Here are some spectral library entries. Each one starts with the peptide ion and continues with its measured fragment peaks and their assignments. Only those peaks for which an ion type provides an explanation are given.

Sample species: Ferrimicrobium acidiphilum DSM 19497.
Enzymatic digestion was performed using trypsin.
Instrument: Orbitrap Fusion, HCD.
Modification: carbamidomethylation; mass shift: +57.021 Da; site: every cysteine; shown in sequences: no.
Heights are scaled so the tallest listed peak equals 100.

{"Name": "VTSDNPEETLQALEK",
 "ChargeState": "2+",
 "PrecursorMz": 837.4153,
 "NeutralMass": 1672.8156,
 "mz_array": [147.112,173.128,183.112,201.123,258.145,270.146,276.156,317.109,389.240,403.182,418.157,460.277,489.229,499.215,500.200,517.226,570.302,579.307,588.336,636.329,701.420,726.297,728.844,737.360,787.882,802.469,828.412,828.909,872.367,931.510,1060.553,1139.591,1157.605,1271.649,1386.678,1473.708],
 "intensity_array": [2.5,5.7,2.2,8.3,2.2,4.0,6.6,5.4,6.2,5.7,5.3,12.1,3.4,3.3,8.1,13.8,4.1,17.2,8.7,7.0,7.8,3.0,2.9,5.3,5.9,17.3,8.2,9.4,2.4,13.2,10.8,3.9,100.0,14.1,9.9,16.9],
 "assignment": ["y1","a2","b2-H2O","b2","y2-H2O","b3-H2O","y2","internal-SDN","y3","b4","internal-TSDN","y4","a5","b5-H2O","b5-NH3","b5","y10-H2O++","y10++","y5","y11++","y6","b7-NH3","y13-NH3++","y13++","y14++","y7","parent-H2O++","parent-NH3++","b8","y8","y9","y10-H2O","y10","y11","y12","y13"]}
Confidence: confident, 99%

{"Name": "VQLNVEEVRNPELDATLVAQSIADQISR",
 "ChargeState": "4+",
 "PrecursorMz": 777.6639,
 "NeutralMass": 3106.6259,
 "mz_array": [228.134,262.153,500.271,503.297,618.323,689.361,802.445,818.422,853.938,854.447,889.477,895.464,904.472,952.005,952.499,1000.525,1002.036,1010.551,1017.533,1088.571,1181.635,1187.634],
 "intensity_array": [31.2,14.7,12.3,15.4,40.3,100.0,44.3,19.0,14.2,21.6,67.9,50.6,29.3,18.5,36.3,16.8,8.9,17.1,38.2,55.7,17.7,14.8],
 "assignment": ["b2","y2","y9-H2O++","y4","y5","y6","y7","b14++","b15++","b15++ 13C","y8","b16-H2O++","b16++","b17-H2O++","b17-NH3++","y9-NH3","b18-NH3++","b18++","y9","y10","b10","y11"]}
Confidence: confident, 99%

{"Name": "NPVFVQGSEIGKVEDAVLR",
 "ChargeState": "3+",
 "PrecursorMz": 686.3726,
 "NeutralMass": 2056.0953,
 "mz_array": [212.103,294.145,311.172,441.214,458.240,458.309,573.336,648.359,658.359,680.369,702.378,741.901,742.394,750.906,800.440,873.975,923.509,986.556,1372.744],
 "intensity_array": [8.9,10.8,17.9,5.3,6.7,5.4,4.3,18.7,5.8,9.2,7.3,6.9,20.8,39.5,51.9,100.0,25.3,37.8,5.5],
 "assignment": ["b2","b3-NH3","b3","b4-NH3","b4","y4","y5","y18+++","y12++","parent-H2O+++","y6","y14-H2O++","b7","y14++","y15++","y16++","y17++","y9","y13"]}
Confidence: confident, 99%